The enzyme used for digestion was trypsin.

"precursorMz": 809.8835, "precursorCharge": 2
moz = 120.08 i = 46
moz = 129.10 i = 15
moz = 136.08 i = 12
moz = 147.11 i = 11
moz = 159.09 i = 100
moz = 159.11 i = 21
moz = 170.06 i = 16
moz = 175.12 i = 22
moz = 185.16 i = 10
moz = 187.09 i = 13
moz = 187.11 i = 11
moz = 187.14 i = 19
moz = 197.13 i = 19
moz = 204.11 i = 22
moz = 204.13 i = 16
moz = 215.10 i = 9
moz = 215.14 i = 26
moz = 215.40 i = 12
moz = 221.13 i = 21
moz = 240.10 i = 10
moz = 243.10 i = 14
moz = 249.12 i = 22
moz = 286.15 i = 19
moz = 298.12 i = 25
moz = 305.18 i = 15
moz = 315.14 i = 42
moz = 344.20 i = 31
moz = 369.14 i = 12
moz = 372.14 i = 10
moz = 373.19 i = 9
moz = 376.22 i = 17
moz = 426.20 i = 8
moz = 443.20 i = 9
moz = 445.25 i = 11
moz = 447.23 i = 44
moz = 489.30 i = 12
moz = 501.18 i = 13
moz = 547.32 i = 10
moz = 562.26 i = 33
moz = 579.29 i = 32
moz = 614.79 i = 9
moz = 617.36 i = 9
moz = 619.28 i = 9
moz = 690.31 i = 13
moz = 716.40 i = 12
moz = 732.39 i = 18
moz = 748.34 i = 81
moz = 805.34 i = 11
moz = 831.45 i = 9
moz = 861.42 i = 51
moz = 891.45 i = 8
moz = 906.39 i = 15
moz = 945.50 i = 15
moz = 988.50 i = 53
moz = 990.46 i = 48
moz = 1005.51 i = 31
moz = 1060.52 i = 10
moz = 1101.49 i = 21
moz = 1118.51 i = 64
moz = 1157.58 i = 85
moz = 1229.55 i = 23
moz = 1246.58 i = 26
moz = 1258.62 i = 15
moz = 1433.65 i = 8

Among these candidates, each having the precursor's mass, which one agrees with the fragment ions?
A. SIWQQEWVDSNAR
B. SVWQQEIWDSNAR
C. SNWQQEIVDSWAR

Candidate B, SVWQQEIWDSNAR.

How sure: high, 99%
Identified fragments:
imm(W)	159.09
a2	159.11
y1	175.12
b2	187.11
b3	373.19
internal WQQ	443.20
y4	447.23
y5	562.26
y10-H2O 2+	614.79
y6	748.34
y7	861.42
y8	990.46
y9-NH3	1101.49
y9	1118.51
y10-NH3	1229.55
y10	1246.58